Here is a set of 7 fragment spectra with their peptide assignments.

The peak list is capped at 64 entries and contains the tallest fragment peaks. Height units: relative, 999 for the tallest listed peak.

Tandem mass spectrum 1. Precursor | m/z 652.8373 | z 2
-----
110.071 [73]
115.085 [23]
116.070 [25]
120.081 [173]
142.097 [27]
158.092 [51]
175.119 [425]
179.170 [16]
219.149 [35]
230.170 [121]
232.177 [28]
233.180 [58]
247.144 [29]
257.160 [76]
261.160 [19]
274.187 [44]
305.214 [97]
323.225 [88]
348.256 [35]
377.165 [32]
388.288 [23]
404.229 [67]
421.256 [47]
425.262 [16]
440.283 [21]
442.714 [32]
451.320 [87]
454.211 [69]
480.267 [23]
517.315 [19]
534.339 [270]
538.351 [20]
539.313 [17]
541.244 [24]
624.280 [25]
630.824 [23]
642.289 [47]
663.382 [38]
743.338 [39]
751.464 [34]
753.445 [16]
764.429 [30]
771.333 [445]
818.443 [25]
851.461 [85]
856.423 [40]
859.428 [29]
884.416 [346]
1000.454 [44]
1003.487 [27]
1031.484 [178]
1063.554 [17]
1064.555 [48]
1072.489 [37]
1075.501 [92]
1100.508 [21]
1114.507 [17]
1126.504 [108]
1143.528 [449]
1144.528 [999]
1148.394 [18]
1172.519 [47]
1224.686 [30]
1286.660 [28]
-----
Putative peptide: [+304.2071]-C[+45.9877]STELFVR, probability 0.90
Source protein: Myosin-binding protein C, slow-type (Mybpc1, A0A571BEN1)
Neutral mass: 1303.660 Da
Labelled peaks:
-----
110.071 [73] [?]
115.085 [23] [?]
116.070 [25] [?]
120.081 [173] [imm. F]
142.097 [27] [?]
158.092 [51] [y1-NH3]
175.119 [425] [y1]
179.170 [16] [?]
219.149 [35] [internal-FV-CO]
230.170 [121] [?]
232.177 [28] [?]
233.180 [58] [?]
247.144 [29] [internal-FV]
257.160 [76] [y2-NH3]
261.160 [19] [internal-LF]
274.187 [44] [y2]
305.214 [97] [cleaved tag]
323.225 [88] [?]
348.256 [35] [?]
377.165 [32] [?]
388.288 [23] [?]
404.229 [67] [y3-NH3]
421.256 [47] [y3]
425.262 [16] [?]
440.283 [21] [?]
442.714 [32] [?]
451.320 [87] [?]
454.211 [69] [b1]
480.267 [23] [?]
517.315 [19] [y4-NH3]
534.339 [270] [y4]
538.351 [20] [?]
539.313 [17] [?]
541.244 [24] [b2]
624.280 [25] [b3-H2O]
630.824 [23] [?]
642.289 [47] [b3]
663.382 [38] [y5]
743.338 [39] [a4]
751.464 [34] [?]
753.445 [16] [?]
764.429 [30] [y6]
771.333 [445] [b4]
818.443 [25] [?]
851.461 [85] [y7]
856.423 [40] [a5]
859.428 [29] [?]
884.416 [346] [b5]
1000.454 [44] [?]
1003.487 [27] [a6]
1031.484 [178] [b6]
1063.554 [17] [?]
1064.555 [48] [?]
1072.489 [37] [?]
1075.501 [92] [?]
1100.508 [21] [?]
1114.507 [17] [?]
1126.504 [108] [?]
1143.528 [449] [?]
1144.528 [999] [?]
1148.394 [18] [?]
1172.519 [47] [?]
1224.686 [30] [?]
1286.660 [28] [?]
-----

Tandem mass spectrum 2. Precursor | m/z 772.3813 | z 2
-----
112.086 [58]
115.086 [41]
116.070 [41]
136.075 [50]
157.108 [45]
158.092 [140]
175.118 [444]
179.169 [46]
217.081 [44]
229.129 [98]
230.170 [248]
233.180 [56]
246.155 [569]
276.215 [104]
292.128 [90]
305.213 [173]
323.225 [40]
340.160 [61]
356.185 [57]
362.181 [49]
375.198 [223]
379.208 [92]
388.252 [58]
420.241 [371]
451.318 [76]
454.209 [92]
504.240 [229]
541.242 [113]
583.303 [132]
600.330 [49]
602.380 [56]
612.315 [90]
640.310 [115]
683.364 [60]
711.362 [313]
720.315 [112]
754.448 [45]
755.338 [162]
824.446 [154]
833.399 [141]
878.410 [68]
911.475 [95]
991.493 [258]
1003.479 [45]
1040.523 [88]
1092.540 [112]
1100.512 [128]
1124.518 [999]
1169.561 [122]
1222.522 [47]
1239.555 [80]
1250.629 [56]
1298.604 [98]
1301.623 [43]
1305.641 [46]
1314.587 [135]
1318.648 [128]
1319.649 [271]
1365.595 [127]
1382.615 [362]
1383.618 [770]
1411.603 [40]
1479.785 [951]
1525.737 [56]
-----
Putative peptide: [TMTpro]-DYQLSEEEAR, probability 0.99
Precursor mass error: -0.4 ppm
Source protein: Splicing factor, suppressor of white-apricot homolog (Sfswap, Q3USH5)
Neutral mass: 1542.748 Da
Labelled peaks:
-----
112.086 [58] [imm. R-NH3]
115.086 [41] [?]
116.070 [41] [?]
136.075 [50] [imm. Y]
157.108 [45] [y1-H2O]
158.092 [140] [y1-NH3]
175.118 [444] [y1]
179.169 [46] [?]
217.081 [44] [internal-SE]
229.129 [98] [y2-NH3]
230.170 [248] [?]
233.180 [56] [?]
246.155 [569] [y2]
276.215 [104] [?]
292.128 [90] [internal-YQ]
305.213 [173] [cleaved tag]
323.225 [40] [?]
340.160 [61] [?]
356.185 [57] [?]
362.181 [49] [?]
375.198 [223] [y3]
379.208 [92] [?]
388.252 [58] [?]
420.241 [371] [b1]
451.318 [76] [?]
454.209 [92] [?]
504.240 [229] [y4]
541.242 [113] [?]
583.303 [132] [b2]
600.330 [49] [?]
602.380 [56] [?]
612.315 [90] [?]
640.310 [115] [?]
683.364 [60] [a3]
711.362 [313] [b3]
720.315 [112] [y6]
754.448 [45] [?]
755.338 [162] [?]
824.446 [154] [b4]
833.399 [141] [y7]
878.410 [68] [?]
911.475 [95] [b5]
991.493 [258] [?]
1003.479 [45] [?]
1040.523 [88] [b6]
1092.540 [112] [?]
1100.512 [128] [?]
1124.518 [999] [y9]
1169.561 [122] [b7]
1222.522 [47] [?]
1239.555 [80] [?]
1250.629 [56] [?]
1298.604 [98] [b8]
1301.623 [43] [?]
1305.641 [46] [?]
1314.587 [135] [?]
1318.648 [128] [?]
1319.649 [271] [?]
1365.595 [127] [?]
1382.615 [362] [?]
1383.618 [770] [?]
1411.603 [40] [?]
1479.785 [951] [?]
1525.737 [56] [?]
-----

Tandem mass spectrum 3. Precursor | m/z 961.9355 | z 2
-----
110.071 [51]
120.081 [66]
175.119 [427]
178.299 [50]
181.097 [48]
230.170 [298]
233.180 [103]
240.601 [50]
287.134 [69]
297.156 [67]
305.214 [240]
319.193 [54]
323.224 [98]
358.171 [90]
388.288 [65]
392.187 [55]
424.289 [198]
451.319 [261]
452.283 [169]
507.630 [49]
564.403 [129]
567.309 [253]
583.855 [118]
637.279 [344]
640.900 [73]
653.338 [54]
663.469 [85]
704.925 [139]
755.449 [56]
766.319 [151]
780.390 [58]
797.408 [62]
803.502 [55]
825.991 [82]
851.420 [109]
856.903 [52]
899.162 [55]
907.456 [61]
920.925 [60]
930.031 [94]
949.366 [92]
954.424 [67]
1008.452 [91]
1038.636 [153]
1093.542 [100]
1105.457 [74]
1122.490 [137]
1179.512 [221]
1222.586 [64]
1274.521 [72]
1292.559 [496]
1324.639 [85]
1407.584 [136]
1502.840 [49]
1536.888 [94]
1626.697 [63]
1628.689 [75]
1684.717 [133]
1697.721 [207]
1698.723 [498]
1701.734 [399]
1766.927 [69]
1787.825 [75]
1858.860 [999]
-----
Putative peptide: [+304.2071]-FDSM[+15.9949]NLEEAC[+45.9877]LER, probability 0.90
Source protein: Adenylate cyclase type 9 (Adcy9, P51830)
Neutral mass: 1921.856 Da
Labelled peaks:
-----
110.071 [51] [?]
120.081 [66] [imm. F]
175.119 [427] [y1]
178.299 [50] [?]
181.097 [48] [?]
230.170 [298] [?]
233.180 [103] [?]
240.601 [50] [?]
287.134 [69] [y2-NH3]
297.156 [67] [?]
305.214 [240] [cleaved tag]
319.193 [54] [?]
323.224 [98] [?]
358.171 [90] [?]
388.288 [65] [?]
392.187 [55] [?]
424.289 [198] [a1]
451.319 [261] [?]
452.283 [169] [b1]
507.630 [49] [?]
564.403 [129] [?]
567.309 [253] [b2]
583.855 [118] [?]
637.279 [344] [y5]
640.900 [73] [?]
653.338 [54] [?]
663.469 [85] [?]
704.925 [139] [?]
755.449 [56] [?]
766.319 [151] [y6]
780.390 [58] [?]
797.408 [62] [?]
803.502 [55] [?]
825.991 [82] [?]
851.420 [109] [b5-CH4SO]
856.903 [52] [?]
899.162 [55] [?]
907.456 [61] [?]
920.925 [60] [?]
930.031 [94] [?]
949.366 [92] [?]
954.424 [67] [?]
1008.452 [91] [y8]
1038.636 [153] [?]
1093.542 [100] [b7-CH4SO]
1105.457 [74] [y9-NH3]
1122.490 [137] [y9]
1179.512 [221] [?]
1222.586 [64] [b8-CH4SO]
1274.521 [72] [?]
1292.559 [496] [y11-CH4SO]
1324.639 [85] [?]
1407.584 [136] [y12-CH4SO]
1502.840 [49] [?]
1536.888 [94] [?]
1626.697 [63] [?]
1628.689 [75] [?]
1684.717 [133] [?]
1697.721 [207] [?]
1698.723 [498] [?]
1701.734 [399] [?]
1766.927 [69] [?]
1787.825 [75] [?]
1858.860 [999] [?]
-----

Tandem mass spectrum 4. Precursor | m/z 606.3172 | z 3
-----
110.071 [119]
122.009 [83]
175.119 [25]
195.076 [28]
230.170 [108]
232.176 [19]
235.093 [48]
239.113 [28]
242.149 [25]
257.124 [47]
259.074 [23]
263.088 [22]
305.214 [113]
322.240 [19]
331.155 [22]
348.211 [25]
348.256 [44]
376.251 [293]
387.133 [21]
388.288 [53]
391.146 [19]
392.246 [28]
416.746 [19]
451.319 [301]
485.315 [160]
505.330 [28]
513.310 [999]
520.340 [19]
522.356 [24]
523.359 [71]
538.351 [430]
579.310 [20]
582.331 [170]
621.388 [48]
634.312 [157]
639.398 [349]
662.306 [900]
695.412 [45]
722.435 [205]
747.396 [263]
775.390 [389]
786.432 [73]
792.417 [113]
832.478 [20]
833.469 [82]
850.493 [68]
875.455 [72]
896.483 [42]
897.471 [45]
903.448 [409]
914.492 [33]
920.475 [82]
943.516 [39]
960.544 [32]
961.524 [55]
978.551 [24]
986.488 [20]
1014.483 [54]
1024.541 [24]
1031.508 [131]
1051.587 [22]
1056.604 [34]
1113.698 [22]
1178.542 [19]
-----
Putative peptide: [+304.2071]-AHC[+45.9877]IQQM[+15.9949]TSK[+304.2071], probability 0.90
Neutral mass: 1815.930 Da
Labelled peaks:
-----
110.071 [119] [imm. H]
122.009 [83] [?]
175.119 [25] [?]
195.076 [28] [?]
230.170 [108] [?]
232.176 [19] [?]
235.093 [48] [internal-C[+45.9877]I-CO]
239.113 [28] [?]
242.149 [25] [internal-IQ]
257.124 [47] [internal-QQ]
259.074 [23] [?]
263.088 [22] [internal-C[+45.9877]I]
305.214 [113] [cleaved tag]
322.240 [19] [?]
331.155 [22] [?]
348.211 [25] [?]
348.256 [44] [a1]
376.251 [293] [b1]
387.133 [21] [?]
388.288 [53] [?]
391.146 [19] [internal-C[+45.9877]IQ]
392.246 [28] [?]
416.746 [19] [?]
451.319 [301] [y1]
485.315 [160] [a2]
505.330 [28] [?]
513.310 [999] [b2]
520.340 [19] [y2-H2O]
522.356 [24] [?]
523.359 [71] [?]
538.351 [430] [y2]
579.310 [20] [?]
582.331 [170] [?]
621.388 [48] [y3-H2O]
634.312 [157] [a3]
639.398 [349] [y3]
662.306 [900] [b3]
695.412 [45] [?]
722.435 [205] [y4-CH4SO]
747.396 [263] [a4]
775.390 [389] [b4]
786.432 [73] [y4]
792.417 [113] [?]
832.478 [20] [?]
833.469 [82] [?]
850.493 [68] [y5-CH4SO]
875.455 [72] [a5]
896.483 [42] [y5-H2O]
897.471 [45] [y5-NH3]
903.448 [409] [b5]
914.492 [33] [y5]
920.475 [82] [?]
943.516 [39] [?]
960.544 [32] [?]
961.524 [55] [?]
978.551 [24] [y6-CH4SO]
986.488 [20] [?]
1014.483 [54] [b6-NH3]
1024.541 [24] [y6-H2O]
1031.508 [131] [b6]
1051.587 [22] [?]
1056.604 [34] [?]
1113.698 [22] [?]
1178.542 [19] [b7]
-----

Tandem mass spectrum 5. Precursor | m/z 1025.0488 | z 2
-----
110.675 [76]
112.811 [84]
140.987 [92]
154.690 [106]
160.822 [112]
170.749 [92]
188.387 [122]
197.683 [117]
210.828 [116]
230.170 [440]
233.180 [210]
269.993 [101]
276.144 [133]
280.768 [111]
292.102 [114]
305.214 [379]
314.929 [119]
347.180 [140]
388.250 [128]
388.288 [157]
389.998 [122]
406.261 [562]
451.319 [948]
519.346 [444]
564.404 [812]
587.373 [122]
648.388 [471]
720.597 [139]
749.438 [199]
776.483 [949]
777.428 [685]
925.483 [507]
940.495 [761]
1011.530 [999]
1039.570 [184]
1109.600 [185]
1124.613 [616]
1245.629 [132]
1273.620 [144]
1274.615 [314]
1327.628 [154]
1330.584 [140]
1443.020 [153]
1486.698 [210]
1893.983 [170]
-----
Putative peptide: [+304.2071]-TIEEYAIC[+45.9877]PDLK[+304.2071], probability 0.90
Source protein: Phosphoglucomutase-1 (Pgm1, Q9D0F9)
Neutral mass: 2048.083 Da
Labelled peaks:
-----
110.675 [76] [?]
112.811 [84] [?]
140.987 [92] [?]
154.690 [106] [?]
160.822 [112] [?]
170.749 [92] [?]
188.387 [122] [?]
197.683 [117] [?]
210.828 [116] [?]
230.170 [440] [?]
233.180 [210] [?]
269.993 [101] [?]
276.144 [133] [?]
280.768 [111] [?]
292.102 [114] [?]
305.214 [379] [cleaved tag]
314.929 [119] [?]
347.180 [140] [?]
388.250 [128] [?]
388.288 [157] [?]
389.998 [122] [?]
406.261 [562] [b1]
451.319 [948] [y1]
519.346 [444] [b2]
564.404 [812] [y2]
587.373 [122] [?]
648.388 [471] [b3]
720.597 [139] [?]
749.438 [199] [a4]
776.483 [949] [y4]
777.428 [685] [b4]
925.483 [507] [y5]
940.495 [761] [b5]
1011.530 [999] [b6]
1039.570 [184] [?]
1109.600 [185] [y7]
1124.613 [616] [b7]
1245.629 [132] [?]
1273.620 [144] [b8]
1274.615 [314] [?]
1327.628 [154] [?]
1330.584 [140] [?]
1443.020 [153] [?]
1486.698 [210] [?]
1893.983 [170] [?]
-----

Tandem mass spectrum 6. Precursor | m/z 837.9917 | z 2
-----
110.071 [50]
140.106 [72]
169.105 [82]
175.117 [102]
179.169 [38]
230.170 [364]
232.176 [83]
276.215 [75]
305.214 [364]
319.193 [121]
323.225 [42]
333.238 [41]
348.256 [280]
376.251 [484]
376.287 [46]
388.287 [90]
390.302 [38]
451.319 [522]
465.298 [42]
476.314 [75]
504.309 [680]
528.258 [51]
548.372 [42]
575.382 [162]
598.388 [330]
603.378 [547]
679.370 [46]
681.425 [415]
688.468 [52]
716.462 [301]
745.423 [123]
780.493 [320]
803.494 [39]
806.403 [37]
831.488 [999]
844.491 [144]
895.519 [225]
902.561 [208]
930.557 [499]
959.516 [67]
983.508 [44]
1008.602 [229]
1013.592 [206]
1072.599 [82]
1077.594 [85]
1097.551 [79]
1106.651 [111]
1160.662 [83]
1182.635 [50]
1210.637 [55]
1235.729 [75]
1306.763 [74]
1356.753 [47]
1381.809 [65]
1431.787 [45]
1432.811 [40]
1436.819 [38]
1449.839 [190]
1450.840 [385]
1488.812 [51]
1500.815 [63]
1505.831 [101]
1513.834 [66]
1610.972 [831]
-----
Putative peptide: [TMTpro]-AQVLDVM[Oxidation]FK[TMTpro], probability 0.99
Precursor mass error: +1.0 ppm
Source protein: Lipopolysaccharide-binding protein (Lbp, Q61805)
Neutral mass: 1673.969 Da
Labelled peaks:
-----
110.071 [50] [?]
140.106 [72] [?]
169.105 [82] [?]
175.117 [102] [?]
179.169 [38] [?]
230.170 [364] [?]
232.176 [83] [?]
276.215 [75] [?]
305.214 [364] [cleaved tag]
319.193 [121] [?]
323.225 [42] [?]
333.238 [41] [?]
348.256 [280] [a1]
376.251 [484] [b1]
376.287 [46] [?]
388.287 [90] [?]
390.302 [38] [?]
451.319 [522] [y1]
465.298 [42] [?]
476.314 [75] [a2]
504.309 [680] [b2]
528.258 [51] [?]
548.372 [42] [?]
575.382 [162] [a3]
598.388 [330] [y2]
603.378 [547] [b3]
679.370 [46] [?]
681.425 [415] [y3-CH4SO]
688.468 [52] [a4]
716.462 [301] [b4]
745.423 [123] [y3]
780.493 [320] [y4-CH4SO]
803.494 [39] [a5]
806.403 [37] [?]
831.488 [999] [b5]
844.491 [144] [y4]
895.519 [225] [y5-CH4SO]
902.561 [208] [a6]
930.557 [499] [b6]
959.516 [67] [y5]
983.508 [44] [?]
1008.602 [229] [y6-CH4SO]
1013.592 [206] [b7-CH4SO]
1072.599 [82] [y6]
1077.594 [85] [b7]
1097.551 [79] [?]
1106.651 [111] [?]
1160.662 [83] [b8-CH4SO]
1182.635 [50] [?]
1210.637 [55] [?]
1235.729 [75] [y8-CH4SO]
1306.763 [74] [?]
1356.753 [47] [?]
1381.809 [65] [?]
1431.787 [45] [?]
1432.811 [40] [?]
1436.819 [38] [?]
1449.839 [190] [?]
1450.840 [385] [?]
1488.812 [51] [?]
1500.815 [63] [?]
1505.831 [101] [?]
1513.834 [66] [?]
1610.972 [831] [?]
-----

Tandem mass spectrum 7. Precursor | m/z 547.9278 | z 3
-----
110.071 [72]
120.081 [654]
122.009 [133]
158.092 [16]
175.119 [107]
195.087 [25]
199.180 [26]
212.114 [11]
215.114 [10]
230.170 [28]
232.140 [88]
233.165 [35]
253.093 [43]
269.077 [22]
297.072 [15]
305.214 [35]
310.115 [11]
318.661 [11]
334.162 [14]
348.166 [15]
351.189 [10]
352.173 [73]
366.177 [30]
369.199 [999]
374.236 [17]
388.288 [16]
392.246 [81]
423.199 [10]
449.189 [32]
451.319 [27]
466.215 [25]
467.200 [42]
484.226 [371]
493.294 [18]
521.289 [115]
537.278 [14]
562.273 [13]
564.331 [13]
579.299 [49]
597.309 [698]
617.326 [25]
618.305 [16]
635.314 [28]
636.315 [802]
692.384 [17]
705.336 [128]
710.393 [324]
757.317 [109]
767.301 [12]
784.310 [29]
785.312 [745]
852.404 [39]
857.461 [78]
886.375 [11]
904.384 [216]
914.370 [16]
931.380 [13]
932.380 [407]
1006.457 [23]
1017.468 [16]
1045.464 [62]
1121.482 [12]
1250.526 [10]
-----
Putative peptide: [+304.2071]-SEDC[+45.9877]FILDHGR, probability 0.90
Source protein: Gelsolin (Gsn, P13020)
Neutral mass: 1640.762 Da
Labelled peaks:
-----
110.071 [72] [imm. H]
120.081 [654] [imm. F]
122.009 [133] [?]
158.092 [16] [y1-NH3]
175.119 [107] [y1]
195.087 [25] [internal-HG]
199.180 [26] [?]
212.114 [11] [?]
215.114 [10] [y2-NH3]
230.170 [28] [?]
232.140 [88] [y2]
233.165 [35] [?]
253.093 [43] [internal-DH]
269.077 [22] [internal-C[+45.9877]F-CO]
297.072 [15] [internal-C[+45.9877]F]
305.214 [35] [cleaved tag]
310.115 [11] [internal-DHG]
318.661 [11] [?]
334.162 [14] [?]
348.166 [15] [?]
351.189 [10] [y3-H2O]
352.173 [73] [y3-NH3]
366.177 [30] [internal-LDH]
369.199 [999] [y3]
374.236 [17] [?]
388.288 [16] [?]
392.246 [81] [b1]
423.199 [10] [internal-LDHG]
449.189 [32] [?]
451.319 [27] [?]
466.215 [25] [y4-H2O]
467.200 [42] [y4-NH3]
484.226 [371] [y4]
493.294 [18] [a2]
521.289 [115] [b2]
537.278 [14] [?]
562.273 [13] [?]
564.331 [13] [?]
579.299 [49] [y5-H2O]
597.309 [698] [y5]
617.326 [25] [?]
618.305 [16] [b3-H2O]
635.314 [28] [?]
636.315 [802] [b3]
692.384 [17] [y6-H2O]
705.336 [128] [?]
710.393 [324] [y6]
757.317 [109] [a4]
767.301 [12] [b4-H2O]
784.310 [29] [?]
785.312 [745] [b4]
852.404 [39] [?]
857.461 [78] [y7]
886.375 [11] [?]
904.384 [216] [a5]
914.370 [16] [b5-H2O]
931.380 [13] [?]
932.380 [407] [b5]
1006.457 [23] [y8]
1017.468 [16] [a6]
1045.464 [62] [b6]
1121.482 [12] [y9]
1250.526 [10] [y10]
-----

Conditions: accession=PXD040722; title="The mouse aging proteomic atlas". The material is from Mus musculus. Proteomic atlas of aging across eight mouse tissues (aorta, brain, heart, kidney, liver, lung, gastrocnemius muscle, abdominal skin) from male mice aged 6, 15, 24 and 30 months, with 4 biological replicates per age. Whole-tissue lysates and, for five tissues, a low-soluble protein-enriched fraction were analysed with TMT16plex labelling, so each multiplexed run combines all ages. The protein sample was treated with trypsin for digestion. The peptides were measured on Orbitrap Fusion Lumos.